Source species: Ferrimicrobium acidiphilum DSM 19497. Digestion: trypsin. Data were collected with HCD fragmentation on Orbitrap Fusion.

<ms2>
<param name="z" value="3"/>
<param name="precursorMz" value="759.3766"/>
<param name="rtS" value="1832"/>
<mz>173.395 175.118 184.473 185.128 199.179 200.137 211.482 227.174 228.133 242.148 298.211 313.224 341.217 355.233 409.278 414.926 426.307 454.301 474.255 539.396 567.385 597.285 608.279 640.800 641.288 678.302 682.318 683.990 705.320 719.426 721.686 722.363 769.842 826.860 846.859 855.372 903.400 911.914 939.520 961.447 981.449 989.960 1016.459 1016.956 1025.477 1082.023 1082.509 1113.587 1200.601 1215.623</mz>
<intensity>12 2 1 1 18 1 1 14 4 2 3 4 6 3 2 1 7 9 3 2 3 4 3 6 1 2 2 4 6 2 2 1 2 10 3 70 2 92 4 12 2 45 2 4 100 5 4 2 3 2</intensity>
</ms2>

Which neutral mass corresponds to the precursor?
2275.108 Da, calculated as (m/z − 1.00728) × 3.

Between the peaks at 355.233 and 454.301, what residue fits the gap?
Observed difference: 99.068. Matching residue: valine (V). Residue mass: 99.068.

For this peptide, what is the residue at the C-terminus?
Arginine, written R.

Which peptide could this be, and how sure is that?
LLAGVLGNEESPREESFASDR 0.99

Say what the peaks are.
y1	175.118
internal LA	185.128
a2	199.179
b2	227.174
internal AGV	228.133
internal LAG	242.148
b3	298.211
internal LAGV	341.217
b4	355.233
a5	426.307
b5	454.301
a6	539.396
b6	567.385
y10^2	597.285
y11^2	640.800
y6	682.318
y19^3	683.990
y12^2	705.320
y20^3	721.686
y13^2	769.842
y14^2	826.860
y15-NH3^2	846.859
y15^2	855.372
y16-NH3^2	903.400
y16^2	911.914
y17^2	961.447
y18-NH3^2	981.449
y18^2	989.960
y19-H2O^2	1016.459
y19-NH3^2	1016.956
y19^2	1025.477
y20^2	1082.023